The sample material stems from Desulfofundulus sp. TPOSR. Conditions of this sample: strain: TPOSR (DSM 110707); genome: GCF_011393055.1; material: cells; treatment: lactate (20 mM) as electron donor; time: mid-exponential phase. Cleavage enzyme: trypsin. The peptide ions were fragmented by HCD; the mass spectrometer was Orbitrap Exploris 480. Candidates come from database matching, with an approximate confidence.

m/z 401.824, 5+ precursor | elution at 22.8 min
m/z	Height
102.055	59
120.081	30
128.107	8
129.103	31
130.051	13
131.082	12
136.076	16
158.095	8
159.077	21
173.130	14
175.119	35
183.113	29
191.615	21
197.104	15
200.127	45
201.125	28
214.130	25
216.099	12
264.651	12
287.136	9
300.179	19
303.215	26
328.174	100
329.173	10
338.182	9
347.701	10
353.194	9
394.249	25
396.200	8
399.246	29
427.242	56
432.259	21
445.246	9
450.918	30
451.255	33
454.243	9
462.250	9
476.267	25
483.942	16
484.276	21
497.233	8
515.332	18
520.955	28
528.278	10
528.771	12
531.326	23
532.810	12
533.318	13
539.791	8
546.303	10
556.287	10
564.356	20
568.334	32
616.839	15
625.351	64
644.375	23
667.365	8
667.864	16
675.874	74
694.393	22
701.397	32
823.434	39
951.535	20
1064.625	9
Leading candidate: GRNVEVTNALKEYVEKR [99%]
Modified residues: none; Chemical formula: C86H145N27O28; Matched intensity: 67%; Neutral mass: 2004.084 Da; Order not fixed by the main ion series: G1-R2
What each peak is:
102.055	Imm-E
136.076	Imm-Y
158.095	y1-NH3
173.130	int(VT-CO)
175.119	y1
183.113	int(VT-H2O)
197.104	b2-NH3
201.125	int(VT)
214.130	b2
216.099	int(TN)
287.136	int(TNA)
300.179	a3
303.215	y2
328.174	b3
347.701	y5^2+
399.246	a4
427.242	b4
432.259	y3
450.918	y11^3+
451.255	y11^3+ iso1
476.267	y7^2+
483.942	y12^3+
484.276	y12^3+ iso1
531.326	y4
532.810	y8^2+
556.287	b5
568.334	y9^2+
616.839	y10-NH3^2+
625.351	y10^2+
667.365	y11-NH3^2+
675.874	y11^2+
694.393	y5
823.434	y6
951.535	y7
1064.625	y8